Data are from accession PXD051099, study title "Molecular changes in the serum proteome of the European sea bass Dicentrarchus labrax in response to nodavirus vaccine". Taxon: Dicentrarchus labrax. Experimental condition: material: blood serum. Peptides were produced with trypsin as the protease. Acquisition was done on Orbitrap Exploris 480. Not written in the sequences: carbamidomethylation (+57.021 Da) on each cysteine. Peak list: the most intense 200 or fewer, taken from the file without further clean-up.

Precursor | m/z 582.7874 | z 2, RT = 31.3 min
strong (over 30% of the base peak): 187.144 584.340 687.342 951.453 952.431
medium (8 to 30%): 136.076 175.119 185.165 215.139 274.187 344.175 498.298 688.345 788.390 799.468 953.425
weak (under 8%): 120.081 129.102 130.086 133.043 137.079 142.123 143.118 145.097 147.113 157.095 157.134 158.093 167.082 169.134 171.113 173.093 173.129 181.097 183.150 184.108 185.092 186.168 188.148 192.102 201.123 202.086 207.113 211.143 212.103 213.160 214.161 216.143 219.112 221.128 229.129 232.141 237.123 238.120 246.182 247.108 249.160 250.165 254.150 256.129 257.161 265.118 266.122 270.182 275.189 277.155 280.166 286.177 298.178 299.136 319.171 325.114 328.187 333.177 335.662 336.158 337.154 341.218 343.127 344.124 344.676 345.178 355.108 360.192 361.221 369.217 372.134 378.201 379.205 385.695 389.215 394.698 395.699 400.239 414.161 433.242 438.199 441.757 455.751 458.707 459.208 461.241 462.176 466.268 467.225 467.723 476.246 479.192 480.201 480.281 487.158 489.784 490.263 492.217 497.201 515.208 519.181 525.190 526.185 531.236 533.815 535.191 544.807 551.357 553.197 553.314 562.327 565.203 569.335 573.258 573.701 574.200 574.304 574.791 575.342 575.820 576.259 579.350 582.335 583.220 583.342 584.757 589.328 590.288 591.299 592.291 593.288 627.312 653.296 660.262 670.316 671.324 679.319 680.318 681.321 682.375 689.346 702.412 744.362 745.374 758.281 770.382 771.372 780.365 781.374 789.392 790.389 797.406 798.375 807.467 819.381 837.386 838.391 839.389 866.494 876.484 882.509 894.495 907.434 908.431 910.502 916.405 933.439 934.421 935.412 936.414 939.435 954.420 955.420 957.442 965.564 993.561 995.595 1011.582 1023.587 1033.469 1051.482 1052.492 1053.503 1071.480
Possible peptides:
1) LVDGTSLCSGR (prob. 99%)
Formula: C46H81N15O18S; Theoretical neutral mass: 1163.5605 Da; Matched intensity: 17%; Backbone bonds with an ion: 9 of 10; Measured neutral mass: 1163.560 Da
Identified fragments: 133.043 immonium C(cam), 158.093 y1-NH3, 175.119 y1, 185.165 a2, 186.168 a2 M+1, 213.160 b2, 214.161 b2 M+1, 232.141 y2, 319.171 y3, 328.187 b3, 462.176 y4-NH3, 592.291 y5, 679.319 y6, 680.318 y6 M+1, 681.321 y6 M+2, 780.365 y7, 781.374 y7 M+1, 819.381 y8-H2O, 837.386 y8, 838.391 y8 M+1, 839.389 y8 M+2, 933.439 b9, 934.421 y9-H2O, 952.431 y9, 1033.469 y10-H2O, 1051.482 y10, 1052.492 y10 M+1, 1053.503 y10 M+2
Likely also present: TLYTPNSDVR (2+), giving 215.139 b2, 274.187 y2, 378.201 b3, 389.215 y3, 476.246 y4, 590.288 y5, 687.342 y6, 788.390 y7, 951.453 y8